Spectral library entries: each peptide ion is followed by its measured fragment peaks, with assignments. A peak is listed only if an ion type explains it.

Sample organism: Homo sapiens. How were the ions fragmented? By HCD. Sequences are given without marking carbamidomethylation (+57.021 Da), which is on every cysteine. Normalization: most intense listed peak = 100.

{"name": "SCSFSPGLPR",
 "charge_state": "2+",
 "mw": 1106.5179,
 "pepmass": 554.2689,
 "data": [[120.081, 12, "immonium F"], [133.043, 3, "immonium C(cam)"], [155.081, 6, "internal PG"], [175.119, 15, "y1+"], [207.113, 5, "internal SF-CO"], [220.075, 13, "a2+"], [235.107, 6, "internal SF"], [242.113, 3, "internal SPG"], [248.070, 28, "b2+"], [255.145, 17, "y2-NH3+"], [268.166, 4, "internal PGL"], [270.168, 7, "y5++"], [272.171, 19, "y2+"], [317.091, 11, "b3-H2O+"], [322.140, 4, "internal SFS"], [335.102, 7, "b3+"], [421.729, 7, "y8-H2O++"], [442.277, 8, "y4+"], [522.302, 4, "y5-NH3+"], [539.330, 65, "y5+"], [608.349, 3, "y6-H2O+"], [626.362, 46, "y6+"], [773.430, 35, "y7+"], [842.454, 5, "y8-H2O+"], [860.463, 100, "y8+"]]}
ID confidence: almost certain

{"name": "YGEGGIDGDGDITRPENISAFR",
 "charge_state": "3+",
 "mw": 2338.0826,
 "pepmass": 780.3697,
 "data": [[175.118, 18, "y1+"], [193.097, 8, "a2+"], [221.091, 26, "b2+"], [244.092, 11, "internal GEG"], [350.134, 12, "b3+"], [595.819, 7, "y10++"], [652.357, 23, "y11++"], [738.379, 49, "y13++"], [774.364, 9, "p-H2O+++"], [795.903, 11, "y14++"], [824.404, 69, "y15++"], [872.917, 7, "y16-H2O++"], [881.920, 100, "y16++"], [933.477, 17, "y8+"], [938.464, 22, "y17++"], [966.976, 21, "y18++"], [995.482, 52, "y19++"], [1060.012, 12, "y20++"], [1088.515, 22, "y21++"]]}
ID confidence: almost certain

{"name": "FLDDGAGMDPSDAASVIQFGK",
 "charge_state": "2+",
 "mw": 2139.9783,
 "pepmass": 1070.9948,
 "data": [[187.110, 3, "y2-NH3+"], [204.134, 9, "y2+"], [233.164, 20, "a2+"], [244.093, 6, "internal DGA"], [261.159, 5, "b2+"], [351.201, 24, "y3+"], [359.117, 9, "internal DDGA"], [376.185, 8, "b3+"], [442.189, 8, "internal PSDAA"], [461.250, 6, "y4-H2O+"], [462.235, 19, "y4-NH3+"], [479.259, 28, "y4+"], [530.224, 5, "b5-H2O+"], [592.346, 40, "y5+"], [619.265, 7, "b6+"], [676.289, 7, "b7+"], [778.444, 21, "y7+"], [849.479, 9, "y8+"], [920.517, 8, "y9+"], [922.354, 17, "b9+"], [1035.546, 7, "y10+"], [1219.626, 100, "y12+"], [1334.658, 46, "y13+"], [1465.699, 8, "y14+"], [1522.719, 31, "y15+"], [1531.637, 8, "b16-H2O+"]]}
ID confidence: almost certain

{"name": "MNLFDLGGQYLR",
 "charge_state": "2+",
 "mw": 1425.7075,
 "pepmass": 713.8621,
 "data": [[101.071, 5, "immonium Q"], [104.053, 37, "immonium M"], [120.080, 18, "immonium F"], [136.075, 6, "immonium Y"], [175.118, 15, "y1+"], [200.138, 21, "internal NL-CO"], [201.123, 3, "internal DL-CO"], [218.095, 5, "a2+"], [228.133, 15, "internal NL"], [229.063, 14, "b2-NH3+"], [229.117, 2, "internal DL"], [233.164, 6, "internal LF-CO"], [246.090, 100, "b2+"], [261.158, 4, "internal LF"], [288.202, 4, "y2+"], [331.180, 5, "a3+"], [342.145, 2, "b3-NH3+"], [359.173, 35, "b3+"], [375.202, 4, "internal NLF"], [376.186, 7, "internal LFD"], [490.226, 4, "internal NLFD"], [604.241, 3, "b5-NH3+"], [621.270, 4, "b5+"], [636.345, 15, "y5+"], [693.365, 67, "y6+"], [806.449, 45, "y7+"], [921.475, 57, "y8+"], [1068.542, 55, "y9+"], [1181.628, 17, "y10+"], [1295.668, 2, "y11+"]]}
ID confidence: almost certain